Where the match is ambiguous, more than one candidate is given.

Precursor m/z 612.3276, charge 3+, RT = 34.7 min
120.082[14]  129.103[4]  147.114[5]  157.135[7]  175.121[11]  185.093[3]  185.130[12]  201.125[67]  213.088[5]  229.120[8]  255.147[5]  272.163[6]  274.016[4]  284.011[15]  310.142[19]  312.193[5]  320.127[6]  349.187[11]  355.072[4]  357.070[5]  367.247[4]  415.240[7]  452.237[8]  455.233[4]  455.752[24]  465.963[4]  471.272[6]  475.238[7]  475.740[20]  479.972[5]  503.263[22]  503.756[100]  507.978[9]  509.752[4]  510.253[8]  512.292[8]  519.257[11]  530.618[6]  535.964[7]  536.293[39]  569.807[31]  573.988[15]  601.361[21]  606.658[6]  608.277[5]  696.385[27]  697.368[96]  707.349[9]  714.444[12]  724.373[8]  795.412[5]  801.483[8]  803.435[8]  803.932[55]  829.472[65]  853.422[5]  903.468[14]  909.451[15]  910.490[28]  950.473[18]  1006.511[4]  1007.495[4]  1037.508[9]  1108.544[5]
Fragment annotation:
| m/z | ion |
|---|---|
| 175.121 | y1 |
| 471.272 | y4 |
| 697.368 | y6 |
| 349.187 | y6 2+ |
| 909.451 | y8 |
| 455.233 | y8 2+ |
| 1006.511 | y9 |
| 503.756 | y9 2+ |
| 803.932 | y14 2+ |
| 536.293 | y14 3+ |
| 573.988 | y15 3+ |
| 229.120 | b2 |
| 829.472 | b7 |
| 415.240 | b7 2+ |
| 512.292 | b9 2+ |
| 569.807 | b10 2+ |
| 795.412 | y14-NH3 2+ |
| 201.125 | a2 |
| 801.483 | a7 |
| 606.658 | p-NH3 3+ |
| 185.093 | internal-PD-CO |
| 213.088 | internal-PD |
| 310.142 | internal-PPD |
| 367.247 | internal-PLR |
| 601.361 | internal-PLRPH |
Assignment: DIPLRPHPPDPQ[Deamidated]APQR, probable, 85%
Chemical formula: C81H127N25O24 | Calculated mass: 1833.9486 Da | Precursor error: +6.7 ppm | Backbone bonds with an ion: 8 of 15 | Protein: Pleckstrin homology domain-containing family G member 6 (PLEKHG6, Q3KR16) | Protein positions: 628-643 | Organism: Homo sapiens | Measured neutral mass: 1833.961 Da | Order not fixed by the main ion series: P3-H7, P11-Q12, A13-Q15

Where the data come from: organism=Homo sapiens. enzyme=trypsin. Fragmentation: HCD.